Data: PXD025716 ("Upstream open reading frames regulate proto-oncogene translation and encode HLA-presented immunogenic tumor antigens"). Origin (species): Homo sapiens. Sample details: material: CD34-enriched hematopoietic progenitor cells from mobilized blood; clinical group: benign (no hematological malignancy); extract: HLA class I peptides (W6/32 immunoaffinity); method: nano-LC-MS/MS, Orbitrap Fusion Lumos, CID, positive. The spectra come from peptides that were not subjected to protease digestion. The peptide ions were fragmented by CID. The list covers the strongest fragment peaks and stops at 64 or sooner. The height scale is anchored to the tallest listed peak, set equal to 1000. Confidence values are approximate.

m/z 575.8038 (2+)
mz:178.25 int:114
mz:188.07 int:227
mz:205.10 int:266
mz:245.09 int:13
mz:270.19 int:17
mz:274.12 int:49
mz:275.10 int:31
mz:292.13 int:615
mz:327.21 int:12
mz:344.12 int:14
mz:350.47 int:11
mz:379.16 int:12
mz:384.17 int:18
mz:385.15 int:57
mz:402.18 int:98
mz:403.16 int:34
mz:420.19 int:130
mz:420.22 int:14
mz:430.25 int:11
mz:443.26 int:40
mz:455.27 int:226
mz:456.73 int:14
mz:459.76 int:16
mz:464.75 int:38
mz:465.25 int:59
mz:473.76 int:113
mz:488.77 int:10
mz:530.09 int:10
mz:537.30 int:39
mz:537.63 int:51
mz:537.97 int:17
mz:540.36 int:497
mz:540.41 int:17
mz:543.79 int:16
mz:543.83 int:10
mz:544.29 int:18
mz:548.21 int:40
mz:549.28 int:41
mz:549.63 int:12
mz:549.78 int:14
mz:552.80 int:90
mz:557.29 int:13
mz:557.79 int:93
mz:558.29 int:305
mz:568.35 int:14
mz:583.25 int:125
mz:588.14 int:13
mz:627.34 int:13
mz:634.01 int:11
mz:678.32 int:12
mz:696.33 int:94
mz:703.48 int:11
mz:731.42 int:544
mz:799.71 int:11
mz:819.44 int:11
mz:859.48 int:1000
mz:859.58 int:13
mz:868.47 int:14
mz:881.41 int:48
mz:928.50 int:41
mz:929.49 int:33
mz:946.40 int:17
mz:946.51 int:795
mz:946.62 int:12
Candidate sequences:
#1 RLGQIYQSW - secure
Modifications: none; Calculated mass: 1149.5931 Da; Cleavages seen: 7 of 8; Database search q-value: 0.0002; Protein match: Protein RER1 (RER1, O15258); Protein positions: 24-32; Species: Homo sapiens
What each peak is: 205.10 y1, 270.19 b2, 274.12 y2-H2O, 292.13 y2, 327.21 b3, 379.16 int YQS, 402.18 y3-H2O, 403.16 y3-NH3, 420.19 y3, 430.25 b7 2+, 455.27 b4, 464.75 b8-H2O 2+, 465.25 b8-NH3 2+, 473.76 b8 2+, 540.36 a5, 568.35 b5, 583.25 y4, 678.32 y5-H2O, 696.33 y5, 731.42 b6, 859.48 b7, 881.41 y7, 928.50 b8-H2O, 929.49 b8-NH3, 946.51 b8